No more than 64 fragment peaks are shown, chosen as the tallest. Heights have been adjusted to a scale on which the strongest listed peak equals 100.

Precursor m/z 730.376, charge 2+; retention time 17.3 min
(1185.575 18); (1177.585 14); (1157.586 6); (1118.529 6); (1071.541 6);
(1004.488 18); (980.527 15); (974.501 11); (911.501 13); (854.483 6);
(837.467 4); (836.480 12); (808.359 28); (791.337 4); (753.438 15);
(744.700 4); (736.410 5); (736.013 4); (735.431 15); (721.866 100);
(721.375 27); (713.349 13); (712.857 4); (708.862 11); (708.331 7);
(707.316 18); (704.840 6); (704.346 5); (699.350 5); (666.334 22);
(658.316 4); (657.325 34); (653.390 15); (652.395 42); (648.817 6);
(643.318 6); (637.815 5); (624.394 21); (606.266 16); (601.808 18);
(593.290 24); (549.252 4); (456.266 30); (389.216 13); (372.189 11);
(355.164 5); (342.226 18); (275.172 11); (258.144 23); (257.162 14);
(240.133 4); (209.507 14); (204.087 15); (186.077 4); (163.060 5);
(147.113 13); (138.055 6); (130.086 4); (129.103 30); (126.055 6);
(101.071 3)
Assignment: GKRNPVTTGC(+57.02)NQK (confident, 99%)
Modifications: carbamidomethylation on C10
Bond coverage: 10 of 12
Annotation: Imm-Q 101.071 | y(1)-H2O 129.103 | y(1)-NH3 130.086 | y(1) 147.113 | y(2)-H2O 257.162 | y(2)-NH3 258.144 | y(2) 275.172 | b(3) 342.226 | y(3)-NH3 372.189 | y(3) 389.216 | b(4) 456.266 | y(4) 549.252 | b(11)^2+ 593.290 | y(5) 606.266 | a(6) 624.394 | y(11)^2+ 637.815 | b(12)-NH3^2+ 648.817 | b(6) 652.395 | b(12)^2+ 657.325 | y(6) 707.316 | parent-H2O^2+ 721.375 | parent-NH3^2+ 721.866 | b(7)-H2O 735.431 | b(7)-NH3 736.410 | b(7) 753.438 | y(7)-NH3 791.337 | y(7) 808.359 | b(8)-H2O 836.480 | b(8)-NH3 837.467 | b(8) 854.483 | b(9) 911.501 | y(9) 1004.488 | b(10) 1071.541 | y(10) 1118.529 | a(11) 1157.586 | b(11) 1185.575

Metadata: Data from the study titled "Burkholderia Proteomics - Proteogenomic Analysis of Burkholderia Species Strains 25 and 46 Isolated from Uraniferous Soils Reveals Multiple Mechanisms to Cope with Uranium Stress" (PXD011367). The sample comes from Burkholderia sp. H5.7(2011). Conditions of this sample: strain: SRS-46; genome: SAMN08567954; material: cells; treatment: uranyl nitrate; dose: 1000 µM uranium; time: 1 day; medium: 4 M medium with 0.04% yeast extract. The peptides come from proteins digested with trypsin. The instrument was Q Exactive.